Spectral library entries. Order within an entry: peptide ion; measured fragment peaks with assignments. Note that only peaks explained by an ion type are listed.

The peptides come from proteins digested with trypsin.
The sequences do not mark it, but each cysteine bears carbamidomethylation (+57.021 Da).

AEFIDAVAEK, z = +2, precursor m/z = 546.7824
* 173.0918 (rel. 999) (a(2))
* 632.3233 (rel. 981) (y(6))
* 201.0866 (rel. 901) (b(2))
* 120.0808 (rel. 756) (immonium F)
* 892.4752 (rel. 629) (y(8))
* 745.4063 (rel. 539) (y(7))
* 347.1915 (rel. 469) (y(3))
* 233.1643 (rel. 460) (int FI-CO)
* 517.2969 (rel. 293) (y(5))
* 102.0551 (rel. 237) (immonium E)
* 348.1543 (rel. 204) (b(3))
* 286.1390 (rel. 170) (int DAV)
* 446.2605 (rel. 155) (y(4))
* 276.1544 (rel. 150) (y(2))
* 376.1852 (rel. 137) (int FID)
* 147.1125 (rel. 134) (y(1))
* 258.1443 (rel. 133) (y(2)-H2O)
* 447.2224 (rel. 129) (int FIDA)
* 357.1762 (rel. 126) (int DAVA)
* 300.1546 (rel. 91) (int IDA)
* 129.1021 (rel. 88) (y(1)-H2O)
* 261.1592 (rel. 73) (int FI)
* 249.1231 (rel. 65) (int EF-CO)
* 229.1179 (rel. 57) (int ID)
* 187.0709 (rel. 55) (int DA)
* 130.0861 (rel. 54) (y(1)-NH3)
* 171.1125 (rel. 43) (int AV)
* 1003.5054 (rel. 34) (y(9)-H2O)
* 614.3155 (rel. 22) (y(6)-H2O)
* 201.1225 (rel. 21) (int ID-CO)
* 558.2550 (rel. 20) (b(5)-H2O)
* 242.1492 (rel. 17) (int AVA)
* 277.1179 (rel. 16) (int EF)
* 446.7414 (rel. 16) (y(8)++)
* 1021.5178 (rel. 16) (y(9))
* 372.1895 (rel. 16) (int EFI-H2O)
* 329.1810 (rel. 15) (y(3)-H2O)
* 874.4624 (rel. 14) (y(8)-H2O)
* 371.1924 (rel. 14) (int AVAE)
* 399.2225 (rel. 13) (int IDAV)
* 647.3036 (rel. 12) (b(6))
* 259.1080 (rel. 11) (int EF-H2O)
* 390.1997 (rel. 11) (int EFI)
Confidence in the match: 99%

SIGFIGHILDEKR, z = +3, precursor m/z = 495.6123
* 173.1283 (rel. 999) (a(2))
* 642.8550 (rel. 278) (y(11)++)
* 120.0808 (rel. 220) (immonium F)
* 967.5308 (rel. 213) (y(8))
* 660.3661 (rel. 203) (y(5))
* 484.2680 (rel. 187) (y(8)++)
* 773.4498 (rel. 182) (y(6))
* 201.1231 (rel. 153) (b(2))
* 175.1187 (rel. 146) (y(1))
* 303.2134 (rel. 141) (y(2))
* 455.7581 (rel. 101) (y(7)++)
* 540.8107 (rel. 97) (y(9)++)
* 432.2557 (rel. 85) (y(3))
* 177.1020 (rel. 85) (int GF-CO)
* 233.1643 (rel. 83) (int FI-CO)
* 308.1709 (rel. 74) (int IGH)
* 110.0714 (rel. 73) (immonium H)
* 547.2820 (rel. 72) (y(4))
* 195.0874 (rel. 71) (int GH)
* 205.0972 (rel. 66) (int GF)
* 910.5114 (rel. 52) (y(7))
* 258.1445 (rel. 44) (b(3))
* 251.1499 (rel. 41) (int HI)
* 1080.6144 (rel. 34) (y(9))
* 614.3442 (rel. 31) (y(10)++)
* 183.1126 (rel. 29) (b(2)-H2O)
* 261.1591 (rel. 29) (int FI)
* 223.1551 (rel. 29) (int HI-CO)
* 240.1336 (rel. 21) (b(3)-H2O)
* 421.2553 (rel. 19) (int IGHI)
* 102.0552 (rel. 18) (immonium E)
* 167.0925 (rel. 11) (int GH-CO)
Confidence in the match: 99%